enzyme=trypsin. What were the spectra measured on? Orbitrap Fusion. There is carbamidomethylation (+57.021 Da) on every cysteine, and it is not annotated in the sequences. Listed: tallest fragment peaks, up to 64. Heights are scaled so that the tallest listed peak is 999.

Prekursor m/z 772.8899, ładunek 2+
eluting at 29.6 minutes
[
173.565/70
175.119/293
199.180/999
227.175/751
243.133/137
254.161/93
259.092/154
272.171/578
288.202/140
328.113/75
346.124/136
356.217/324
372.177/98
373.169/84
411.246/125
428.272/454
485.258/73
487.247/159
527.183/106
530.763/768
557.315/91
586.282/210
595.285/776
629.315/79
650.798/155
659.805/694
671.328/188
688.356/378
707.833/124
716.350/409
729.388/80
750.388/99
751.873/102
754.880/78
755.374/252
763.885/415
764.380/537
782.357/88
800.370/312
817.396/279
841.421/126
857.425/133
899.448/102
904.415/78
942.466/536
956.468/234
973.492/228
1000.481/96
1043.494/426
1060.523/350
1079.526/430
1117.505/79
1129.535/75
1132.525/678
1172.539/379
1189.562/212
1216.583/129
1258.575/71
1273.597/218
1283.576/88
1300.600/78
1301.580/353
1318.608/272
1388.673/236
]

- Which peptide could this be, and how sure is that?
  LLEESGVEMERPR
Conf.: 99%

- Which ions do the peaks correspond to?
  - 175.119: y1
- 272.171: y2
- 428.272: y3
- 557.315: y4
- 688.356: y5
- 817.396: y6
- 973.492: y8
- 487.247: y8^2
- 1060.523: y9
- 530.763: y9^2
- 1189.562: y10
- 595.285: y10^2
- 1318.608: y11
- 659.805: y11^2
- 716.350: y12^2
- 227.175: b2
- 356.217: b3
- 485.258: b4
- 629.315: b6
- 857.425: b8
- 1117.505: b10
- 1273.597: b11
- 254.161: y2-H2O
- 411.246: y3-NH3
- 671.328: y5-NH3
- 800.370: y6-NH3
- 956.468: y8-NH3
- 1043.494: y9-NH3
- 1172.539: y10-NH3
- 586.282: y10-H2O^2
- 1300.600: y11-H2O
- 1301.580: y11-NH3
- 650.798: y11-H2O^2
- 707.833: y12-NH3^2
- 199.180: a2
- 763.885: precursor-H2O^2
- 764.380: precursor-NH3^2
- 243.133: int(LE)
- 259.092: int(EE)
- 328.113: int(EES-H2O)
- 346.124: int(EES)
- 372.177: int(LEE)
- 373.169: int(ESGV)

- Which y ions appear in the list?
  y1, y2, y3, y4, y5, y6, y8, y9, y10, y11 and y12.

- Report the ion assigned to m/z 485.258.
  The peak at m/z 485.258 comes from b4, that is, the first 4 residues (LLEE), charge 1+.

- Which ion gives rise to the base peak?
  Peak at m/z 199.180, assigned a2: the first 2 residues (LL), charge 1+, minus CO.